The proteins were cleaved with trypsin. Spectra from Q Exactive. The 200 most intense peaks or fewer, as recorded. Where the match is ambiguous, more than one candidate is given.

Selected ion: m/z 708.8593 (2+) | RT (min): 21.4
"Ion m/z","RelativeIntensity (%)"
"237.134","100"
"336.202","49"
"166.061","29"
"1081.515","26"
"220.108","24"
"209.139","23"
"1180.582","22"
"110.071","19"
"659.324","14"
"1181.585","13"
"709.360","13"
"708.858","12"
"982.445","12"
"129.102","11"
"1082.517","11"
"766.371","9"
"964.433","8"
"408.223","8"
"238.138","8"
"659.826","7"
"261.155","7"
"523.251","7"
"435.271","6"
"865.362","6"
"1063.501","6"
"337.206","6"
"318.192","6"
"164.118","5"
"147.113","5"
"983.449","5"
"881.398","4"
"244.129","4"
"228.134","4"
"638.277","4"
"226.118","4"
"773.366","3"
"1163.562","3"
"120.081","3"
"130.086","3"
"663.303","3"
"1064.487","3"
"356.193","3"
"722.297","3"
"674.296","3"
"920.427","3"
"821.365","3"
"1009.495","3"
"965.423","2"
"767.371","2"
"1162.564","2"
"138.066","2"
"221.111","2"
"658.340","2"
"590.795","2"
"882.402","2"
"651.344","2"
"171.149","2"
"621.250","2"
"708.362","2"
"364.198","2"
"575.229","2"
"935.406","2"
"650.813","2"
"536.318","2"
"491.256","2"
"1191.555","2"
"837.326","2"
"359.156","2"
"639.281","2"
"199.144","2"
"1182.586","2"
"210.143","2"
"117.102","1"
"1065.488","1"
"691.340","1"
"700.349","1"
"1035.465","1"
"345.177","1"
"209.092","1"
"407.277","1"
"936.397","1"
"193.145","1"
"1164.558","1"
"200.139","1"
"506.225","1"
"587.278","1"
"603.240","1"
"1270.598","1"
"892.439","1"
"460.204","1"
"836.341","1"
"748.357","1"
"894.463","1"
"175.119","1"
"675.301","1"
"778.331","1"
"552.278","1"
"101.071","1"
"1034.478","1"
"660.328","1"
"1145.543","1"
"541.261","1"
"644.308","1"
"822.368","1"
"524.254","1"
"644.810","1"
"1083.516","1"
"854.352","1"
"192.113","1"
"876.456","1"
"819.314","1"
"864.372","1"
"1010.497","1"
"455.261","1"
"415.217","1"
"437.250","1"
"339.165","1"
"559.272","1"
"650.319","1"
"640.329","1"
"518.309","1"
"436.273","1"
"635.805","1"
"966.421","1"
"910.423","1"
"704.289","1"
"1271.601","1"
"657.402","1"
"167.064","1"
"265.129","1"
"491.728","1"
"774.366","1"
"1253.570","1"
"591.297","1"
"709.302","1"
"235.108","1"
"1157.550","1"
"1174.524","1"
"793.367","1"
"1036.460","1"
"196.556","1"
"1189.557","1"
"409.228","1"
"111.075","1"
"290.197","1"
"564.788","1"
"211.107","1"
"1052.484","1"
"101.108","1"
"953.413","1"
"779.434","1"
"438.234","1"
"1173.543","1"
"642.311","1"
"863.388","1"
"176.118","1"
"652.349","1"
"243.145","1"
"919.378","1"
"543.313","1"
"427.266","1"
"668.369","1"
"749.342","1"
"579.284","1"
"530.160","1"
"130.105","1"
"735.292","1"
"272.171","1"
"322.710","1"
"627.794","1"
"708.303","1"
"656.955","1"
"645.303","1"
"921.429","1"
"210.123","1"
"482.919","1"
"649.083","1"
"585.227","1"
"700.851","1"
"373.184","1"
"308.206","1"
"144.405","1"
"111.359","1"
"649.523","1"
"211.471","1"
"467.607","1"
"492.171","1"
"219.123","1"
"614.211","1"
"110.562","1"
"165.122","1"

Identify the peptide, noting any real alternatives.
{"VHVVTDKDDFNK": 0.99}

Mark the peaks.
101.108,immonium K
110.071,immonium H
111.075,immonium H 13C
120.081,immonium F
129.102,y1-H2O+
130.086,y1-NH3+
130.105,y1-H2O+ 13C
147.113,y1+
171.149,int. VV-CO
199.144,int. VV
209.139,a2+
210.143,a2+ 13C
219.123,b2-H2O+
237.134,b2+
238.138,b2+ 13C
243.145,y2-H2O+
244.129,y2-NH3+
261.155,y2+
308.206,a3+
318.192,b3-H2O+
336.202,b3+
337.206,b3+ 13C
345.177,int. TDK
359.156,int. DKD
407.277,a4+
408.223,y3+
409.228,y3+ 13C
415.217,int. VVTD
435.271,b4+
436.273,b4+ 13C
437.250,int. HVVT
460.204,int. TDKD
491.728,y8++
492.171,int. DDFN
506.225,y4-NH3+
518.309,b5-H2O+
523.251,y4+
524.254,y4+ 13C
536.318,b5+
541.261,y9++
590.795,y10++
591.297,y10++ 13C
621.250,y5-NH3+
635.805,b11++
638.277,y5+
639.281,y5+ 13C
650.319,y11-H2O++
650.813,y11-NH3++
651.344,b6+
652.349,b6+ 13C
659.324,y11++
659.826,y11++ 13C
660.328,y11++ 13C2
700.349,parent-NH3++
700.851,parent-NH3++ 13C
708.858,parent++
709.360,parent++ 13C
748.357,y6-H2O+
749.342,y6-NH3+
766.371,y6+
767.371,y6+ 13C
779.434,b7+
863.388,y7-H2O+
864.372,y7-NH3+
876.456,b8-H2O+
881.398,y7+
882.402,y7+ 13C
894.463,b8+
964.433,y8-H2O+
965.423,y8-NH3+
966.421,y8-NH3+ 13C
982.445,y8+
983.449,y8+ 13C
1009.495,b9+
1010.497,b9+ 13C
1063.501,y9-H2O+
1064.487,y9-NH3+
1065.488,y9-NH3+ 13C
1081.515,y9+
1082.517,y9+ 13C
1083.516,y9+ 13C2
1162.564,y10-H2O+
1163.562,y10-NH3+
1164.558,y10-NH3+ 13C
1180.582,y10+
1181.585,y10+ 13C
1182.586,y10+ 13C2
1253.570,b11-NH3+
1270.598,b11+
1271.601,b11+ 13C

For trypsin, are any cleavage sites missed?
Uncut after K7; total 1.

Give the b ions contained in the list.
b2, b3, b4, b5, b6, b7, b8, b9 and b11.

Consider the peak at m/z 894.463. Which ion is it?
The peak at m/z 894.463 is b8+: the first 8 residues (VHVVTDKD), charge 1+.